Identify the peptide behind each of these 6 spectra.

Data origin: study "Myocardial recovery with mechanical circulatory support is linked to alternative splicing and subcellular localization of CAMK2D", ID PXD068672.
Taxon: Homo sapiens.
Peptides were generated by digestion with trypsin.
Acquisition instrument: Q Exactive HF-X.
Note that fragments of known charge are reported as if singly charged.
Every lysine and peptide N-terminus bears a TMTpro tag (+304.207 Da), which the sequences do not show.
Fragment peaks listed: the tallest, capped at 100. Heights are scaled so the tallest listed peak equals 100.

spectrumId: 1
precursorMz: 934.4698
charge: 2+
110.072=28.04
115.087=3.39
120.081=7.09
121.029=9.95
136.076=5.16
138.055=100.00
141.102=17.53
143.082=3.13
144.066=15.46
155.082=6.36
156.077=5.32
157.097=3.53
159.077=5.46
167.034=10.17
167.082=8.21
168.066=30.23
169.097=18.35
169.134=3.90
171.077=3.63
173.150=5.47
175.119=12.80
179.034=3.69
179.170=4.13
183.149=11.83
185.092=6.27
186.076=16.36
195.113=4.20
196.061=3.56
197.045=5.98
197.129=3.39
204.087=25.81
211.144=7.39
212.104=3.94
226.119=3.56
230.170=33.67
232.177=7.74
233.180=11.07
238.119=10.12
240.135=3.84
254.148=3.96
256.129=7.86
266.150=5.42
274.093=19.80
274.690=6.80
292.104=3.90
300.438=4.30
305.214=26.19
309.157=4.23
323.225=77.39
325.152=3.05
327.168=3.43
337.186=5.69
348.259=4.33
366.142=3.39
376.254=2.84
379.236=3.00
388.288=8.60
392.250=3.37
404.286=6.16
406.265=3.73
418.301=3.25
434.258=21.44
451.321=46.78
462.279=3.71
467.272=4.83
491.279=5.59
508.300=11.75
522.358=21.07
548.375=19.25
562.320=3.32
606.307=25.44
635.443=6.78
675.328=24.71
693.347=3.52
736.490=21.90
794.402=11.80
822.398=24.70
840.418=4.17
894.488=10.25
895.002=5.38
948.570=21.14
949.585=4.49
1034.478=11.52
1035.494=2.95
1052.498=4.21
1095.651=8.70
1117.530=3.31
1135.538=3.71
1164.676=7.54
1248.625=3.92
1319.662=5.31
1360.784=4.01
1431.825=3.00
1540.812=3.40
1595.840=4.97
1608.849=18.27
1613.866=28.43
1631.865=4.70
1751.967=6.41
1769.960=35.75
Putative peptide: EGDS[Phospho]FPDTLAK, 0.99
Mods: phosphorylation on S4; Theoretical neutral mass: 1866.9262 Da; Precursor mass error: -0.6 ppm; Bonds covered: 8 of 10; Protein match: Isoform 4 of Microtubule-associated protein 4 (MAP4, P27816-4); Residues: 60-70; Protein's organism: Homo sapiens
Explained peaks: 451.32: y1 | 522.36: y2 | 635.44: y3 | 736.49: y4 | 948.57: y6 | 434.26: b1 | 491.28: b2 | 606.31: b3 | 675.33: b4-H3PO4 | 822.40: b5-H3PO4 | 1034.48: b7-H3PO4 | 406.27: a1 | 120.08: imm(F) | 305.21: intact tag

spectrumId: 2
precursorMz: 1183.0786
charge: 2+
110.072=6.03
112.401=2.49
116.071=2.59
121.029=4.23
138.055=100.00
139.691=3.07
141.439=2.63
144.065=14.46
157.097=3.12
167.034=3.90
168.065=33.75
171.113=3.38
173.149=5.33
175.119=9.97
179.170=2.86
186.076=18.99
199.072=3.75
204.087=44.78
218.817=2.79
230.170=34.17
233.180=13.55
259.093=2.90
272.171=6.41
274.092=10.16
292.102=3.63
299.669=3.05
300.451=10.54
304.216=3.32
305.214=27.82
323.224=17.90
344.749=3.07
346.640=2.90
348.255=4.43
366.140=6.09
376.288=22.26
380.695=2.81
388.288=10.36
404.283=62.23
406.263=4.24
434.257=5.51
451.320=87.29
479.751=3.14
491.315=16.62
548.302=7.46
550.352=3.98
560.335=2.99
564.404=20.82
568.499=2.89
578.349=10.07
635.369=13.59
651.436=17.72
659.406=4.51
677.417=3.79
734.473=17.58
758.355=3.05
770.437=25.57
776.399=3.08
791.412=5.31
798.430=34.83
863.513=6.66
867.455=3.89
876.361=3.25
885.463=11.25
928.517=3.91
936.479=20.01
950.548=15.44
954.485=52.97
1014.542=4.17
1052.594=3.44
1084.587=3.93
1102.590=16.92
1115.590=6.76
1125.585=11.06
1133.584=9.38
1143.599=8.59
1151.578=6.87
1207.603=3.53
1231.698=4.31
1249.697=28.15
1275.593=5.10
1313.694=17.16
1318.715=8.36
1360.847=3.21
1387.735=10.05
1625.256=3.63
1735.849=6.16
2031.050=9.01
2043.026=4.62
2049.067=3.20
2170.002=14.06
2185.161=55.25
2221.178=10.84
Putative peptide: VSSGYSS[Phospho]PTTSEM[Oxidation]SIK, 0.98
Mods: phosphorylation on S7 and oxidation on M13; Theoretical neutral mass: 2364.1417 Da; Precursor mass error: +0.4 ppm; Bonds covered: 12 of 15; Protein match: Tetratricopeptide repeat protein 28 (TTC28, Q96AY4); Residues: 2245-2260; Protein's organism: Homo sapiens
Explained peaks: 451.32: y1 | 564.40: y2 | 651.44: y3 | 1014.54: y6 | 1115.59: y7 | 1313.69: y9 | 404.28: b1 | 491.32: b2 | 578.35: b3 | 635.37: b4 | 798.43: b5 | 885.46: b6 | 734.47: y4-CH4SO | 863.51: y5-CH4SO | 950.55: y6-CH4SO | 1249.70: y9-CH4SO | 560.34: b3-H2O | 867.46: b6-H2O | 954.49: b7-H3PO4 | 376.29: a1 | 550.35: a3 | 770.44: a5 | 305.21: intact tag

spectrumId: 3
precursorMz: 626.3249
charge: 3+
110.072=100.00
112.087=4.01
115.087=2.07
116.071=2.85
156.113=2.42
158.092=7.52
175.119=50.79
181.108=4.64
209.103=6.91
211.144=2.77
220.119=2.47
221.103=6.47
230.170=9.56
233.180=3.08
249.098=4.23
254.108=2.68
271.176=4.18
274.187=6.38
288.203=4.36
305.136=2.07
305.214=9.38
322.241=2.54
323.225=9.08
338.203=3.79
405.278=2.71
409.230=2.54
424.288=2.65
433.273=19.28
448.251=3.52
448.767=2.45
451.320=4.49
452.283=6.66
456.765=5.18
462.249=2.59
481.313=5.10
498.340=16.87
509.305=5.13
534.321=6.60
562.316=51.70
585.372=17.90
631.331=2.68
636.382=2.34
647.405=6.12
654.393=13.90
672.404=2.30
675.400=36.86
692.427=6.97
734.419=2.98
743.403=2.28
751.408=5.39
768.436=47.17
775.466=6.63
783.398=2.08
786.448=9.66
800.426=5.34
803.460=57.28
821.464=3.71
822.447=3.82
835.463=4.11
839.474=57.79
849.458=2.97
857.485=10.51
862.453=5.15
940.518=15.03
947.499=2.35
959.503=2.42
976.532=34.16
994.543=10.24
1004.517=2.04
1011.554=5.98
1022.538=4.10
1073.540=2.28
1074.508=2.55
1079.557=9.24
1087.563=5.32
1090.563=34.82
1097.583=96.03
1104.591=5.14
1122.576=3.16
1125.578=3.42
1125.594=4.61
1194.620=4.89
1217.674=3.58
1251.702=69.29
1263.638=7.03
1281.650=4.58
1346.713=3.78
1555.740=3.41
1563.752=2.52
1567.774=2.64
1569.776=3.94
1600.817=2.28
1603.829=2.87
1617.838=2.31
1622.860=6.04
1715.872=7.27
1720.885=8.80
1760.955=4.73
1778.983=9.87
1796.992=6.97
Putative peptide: QELQHANS[Phospho]SPLLR, 0.98
Mods: phosphorylation on S8; Theoretical neutral mass: 1875.9529 Da; Precursor mass error: +0.0 ppm; Bonds covered: 11 of 12; Protein match: Roundabout homolog 4 (ROBO4, Q8WZ75); Residues: 649-661; Protein's organism: Homo sapiens
Explained peaks: 175.12: y1 | 288.20: y2 | 498.34: y4 | 585.37: y5 | 1074.51: y9 | 433.27: b1 | 562.32: b2 | 675.40: b3 | 803.46: b4 | 940.52: b5 | 1011.55: b6 | 1125.59: b7 | 158.09: y1-NH3 | 271.18: y2-NH3 | 481.31: y4-NH3 | 654.39: y6-H3PO4 | 768.44: y7-H3PO4 | 839.47: y8-H3PO4 | 976.53: y9-H3PO4 | 1104.59: y10-H3PO4 | 1217.67: y11-H3PO4 | 1346.71: y12-H3PO4 | 462.25: b5-NH3^2 | 1194.62: b8-H3PO4 | 1281.65: b9-H3PO4 | 405.28: a1 | 534.32: a2 | 647.41: a3 | 775.47: a4 | 181.11: int HA-CO | 209.10: int HA | 211.14: int PL | 110.07: imm(H) | 112.09: imm(R-NH3) | 305.21: intact tag

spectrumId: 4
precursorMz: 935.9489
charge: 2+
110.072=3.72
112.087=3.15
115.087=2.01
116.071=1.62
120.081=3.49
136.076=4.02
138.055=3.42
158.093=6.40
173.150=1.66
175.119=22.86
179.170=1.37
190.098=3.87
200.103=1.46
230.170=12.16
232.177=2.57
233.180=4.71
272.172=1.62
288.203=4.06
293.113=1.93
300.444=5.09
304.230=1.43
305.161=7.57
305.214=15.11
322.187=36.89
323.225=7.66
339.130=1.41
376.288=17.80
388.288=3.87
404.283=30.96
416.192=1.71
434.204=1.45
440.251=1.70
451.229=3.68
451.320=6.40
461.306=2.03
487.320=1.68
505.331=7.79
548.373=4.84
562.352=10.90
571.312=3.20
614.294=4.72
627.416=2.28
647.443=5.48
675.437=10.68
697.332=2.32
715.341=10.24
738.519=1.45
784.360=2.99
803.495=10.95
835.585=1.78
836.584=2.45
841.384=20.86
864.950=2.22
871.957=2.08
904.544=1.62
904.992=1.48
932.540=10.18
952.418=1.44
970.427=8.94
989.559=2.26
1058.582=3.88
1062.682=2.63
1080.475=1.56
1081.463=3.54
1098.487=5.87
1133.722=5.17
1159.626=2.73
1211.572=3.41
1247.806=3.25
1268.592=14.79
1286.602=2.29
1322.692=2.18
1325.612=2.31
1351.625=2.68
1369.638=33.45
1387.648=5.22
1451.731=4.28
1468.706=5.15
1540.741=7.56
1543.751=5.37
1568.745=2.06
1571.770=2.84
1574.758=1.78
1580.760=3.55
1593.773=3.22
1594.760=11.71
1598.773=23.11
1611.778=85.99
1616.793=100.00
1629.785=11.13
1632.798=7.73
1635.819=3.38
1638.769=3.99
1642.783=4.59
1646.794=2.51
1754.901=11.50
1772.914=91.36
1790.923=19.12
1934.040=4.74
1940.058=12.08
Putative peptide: VTGLQEGS[Phospho]TYEFR, 0.95
Mods: phosphorylation on S8; Theoretical neutral mass: 1869.8834 Da; Precursor mass error: -0.1 ppm; Bonds covered: 12 of 12; Protein match: Titin (TTN, Q8WZ42); Residues: 21560-21572; Protein's organism: Homo sapiens
Explained peaks: 175.12: y1 | 322.19: y2 | 451.23: y3 | 614.29: y4 | 715.34: y5 | 404.28: b1 | 505.33: b2 | 562.35: b3 | 675.44: b4 | 803.50: b5 | 932.54: b6 | 989.56: b7 | 158.09: y1-NH3 | 305.16: y2-NH3 | 434.20: y3-NH3 | 697.33: y5-H2O | 784.36: y6-H3PO4 | 841.38: y7-H3PO4 | 970.43: y8-H3PO4 | 1098.49: y9-H3PO4 | 1211.57: y10-H3PO4 | 1268.59: y11-H3PO4 | 1369.64: y12-H3PO4 | 487.32: b2-H2O | 1058.58: b8-H3PO4 | 1159.63: b9-H3PO4 | 1322.69: b10-H3PO4 | 1451.73: b11-H3PO4 | 376.29: a1 | 647.44: a4 | 904.54: a6 | 112.09: imm(R-NH3) | 120.08: imm(F) | 136.08: imm(Y) | 305.21: intact tag

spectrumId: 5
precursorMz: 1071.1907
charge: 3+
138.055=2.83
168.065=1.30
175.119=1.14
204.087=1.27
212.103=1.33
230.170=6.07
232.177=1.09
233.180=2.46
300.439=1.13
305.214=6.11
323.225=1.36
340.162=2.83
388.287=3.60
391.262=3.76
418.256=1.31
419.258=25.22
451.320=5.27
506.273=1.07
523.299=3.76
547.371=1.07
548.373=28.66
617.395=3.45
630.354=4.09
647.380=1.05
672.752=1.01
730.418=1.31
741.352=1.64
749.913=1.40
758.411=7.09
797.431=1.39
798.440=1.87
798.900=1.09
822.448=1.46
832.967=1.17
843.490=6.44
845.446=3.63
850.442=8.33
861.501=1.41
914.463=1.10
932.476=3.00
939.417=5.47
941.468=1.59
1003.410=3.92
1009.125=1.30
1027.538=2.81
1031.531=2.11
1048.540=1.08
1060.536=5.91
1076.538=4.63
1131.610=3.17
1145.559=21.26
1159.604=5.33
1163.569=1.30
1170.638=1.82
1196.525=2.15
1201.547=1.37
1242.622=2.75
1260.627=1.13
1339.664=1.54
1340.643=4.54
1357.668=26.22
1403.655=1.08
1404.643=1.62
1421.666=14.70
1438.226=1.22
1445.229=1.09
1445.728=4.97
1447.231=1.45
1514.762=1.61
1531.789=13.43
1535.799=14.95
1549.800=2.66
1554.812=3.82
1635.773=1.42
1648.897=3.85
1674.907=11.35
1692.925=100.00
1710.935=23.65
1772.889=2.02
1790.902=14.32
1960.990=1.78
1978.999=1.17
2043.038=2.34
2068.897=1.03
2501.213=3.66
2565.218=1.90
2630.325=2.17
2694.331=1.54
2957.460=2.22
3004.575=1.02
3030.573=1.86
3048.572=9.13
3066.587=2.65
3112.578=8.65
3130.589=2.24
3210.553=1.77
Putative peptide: NPNQSSQVM[Oxidation]DPPTARPTEPES[Phospho]PK, 0.98
Mods: oxidation on M9 and phosphorylation on S21; Theoretical neutral mass: 3210.5514 Da; Precursor mass error: -0.3 ppm; Bonds covered: 12 of 22; Protein match: TNFAIP3-interacting protein 1 (TNIP1, Q15025); Residues: 607-629; Protein's organism: Homo sapiens
Explained peaks: 451.32: y1 | 548.37: y2 | 941.47: y5 | 798.90: y11^2 | 1790.90: y13 | 419.26: b1 | 630.35: b3 | 758.41: b4 | 845.45: b5 | 932.48: b6 | 1060.54: b7 | 1159.60: b8 | 1421.67: b10 | 617.40: y3-H3PO4 | 843.49: y5-H3PO4 | 1170.64: y8-H3PO4 | 749.91: y11-H3PO4^2 | 798.44: y12-H3PO4^2 | 1692.93: y13-H3PO4 | 1772.89: y13-H2O | 1027.54: y16-H3PO4^2 | 1242.62: y20-H3PO4^2 | 914.46: b6-H2O | 1357.67: b10-CH4SO | 1403.66: b10-H2O | 1404.64: b10-NH3 | 391.26: a1 | 730.42: a4 | 1131.61: a8 | 212.10: int PN | 340.16: int PNQ | 523.30: int PPTAR | 305.21: intact tag

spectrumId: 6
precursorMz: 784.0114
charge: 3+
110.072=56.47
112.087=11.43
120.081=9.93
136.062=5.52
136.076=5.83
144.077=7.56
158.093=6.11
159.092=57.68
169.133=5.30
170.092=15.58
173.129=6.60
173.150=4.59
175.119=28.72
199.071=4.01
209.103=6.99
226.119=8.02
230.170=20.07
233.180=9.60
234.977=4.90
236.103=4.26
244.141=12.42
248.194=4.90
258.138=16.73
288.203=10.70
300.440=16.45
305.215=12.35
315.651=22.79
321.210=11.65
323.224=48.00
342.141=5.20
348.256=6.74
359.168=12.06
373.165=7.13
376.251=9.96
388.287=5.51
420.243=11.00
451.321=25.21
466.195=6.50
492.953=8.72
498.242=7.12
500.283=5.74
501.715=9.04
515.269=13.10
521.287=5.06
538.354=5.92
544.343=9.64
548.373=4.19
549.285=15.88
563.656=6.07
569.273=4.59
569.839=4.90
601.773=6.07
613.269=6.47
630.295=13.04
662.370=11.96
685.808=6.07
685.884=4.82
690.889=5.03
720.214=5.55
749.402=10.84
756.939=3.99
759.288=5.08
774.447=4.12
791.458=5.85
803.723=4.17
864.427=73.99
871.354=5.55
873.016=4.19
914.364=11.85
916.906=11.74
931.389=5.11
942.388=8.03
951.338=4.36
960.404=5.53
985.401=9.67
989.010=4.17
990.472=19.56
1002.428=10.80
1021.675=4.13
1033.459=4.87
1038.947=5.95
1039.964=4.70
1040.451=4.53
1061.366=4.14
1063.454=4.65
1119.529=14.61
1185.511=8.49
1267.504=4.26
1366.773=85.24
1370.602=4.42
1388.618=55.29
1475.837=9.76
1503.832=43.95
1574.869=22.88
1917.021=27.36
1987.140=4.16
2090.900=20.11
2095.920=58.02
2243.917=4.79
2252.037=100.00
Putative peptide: DELSDWSLAGEDDRDS[Phospho]R, 0.99
Mods: phosphorylation on S16; Theoretical neutral mass: 2349.0083 Da; Precursor mass error: +1.7 ppm; Bonds covered: 6 of 16; Protein match: RNA-binding protein FXR1 (FXR1, P51114); Residues: 417-433; Protein's organism: Homo sapiens
Explained peaks: 175.12: y1 | 420.24: b1 | 549.29: b2 | 662.37: b3 | 749.40: b4 | 864.43: b5 | 158.09: y1-NH3 | 244.14: y2-H3PO4 | 359.17: y3-H3PO4 | 515.27: y4-H3PO4 | 258.14: y4-H3PO4^2 | 630.30: y5-H3PO4 | 315.65: y5-H3PO4^2 | 373.17: y6-H3PO4^2 | 931.39: y8-H3PO4 | 466.20: y8-H3PO4^2 | 1002.43: y9-H3PO4 | 501.72: y9-H3PO4^2 | 601.77: y11-H3PO4^2 | 1388.62: y12-H3PO4 | 916.91: y16-H3PO4^2 | 1119.53: b7-H2O | 521.29: a2 | 112.09: imm(R-NH3) | 159.09: imm(W) | 305.22: intact tag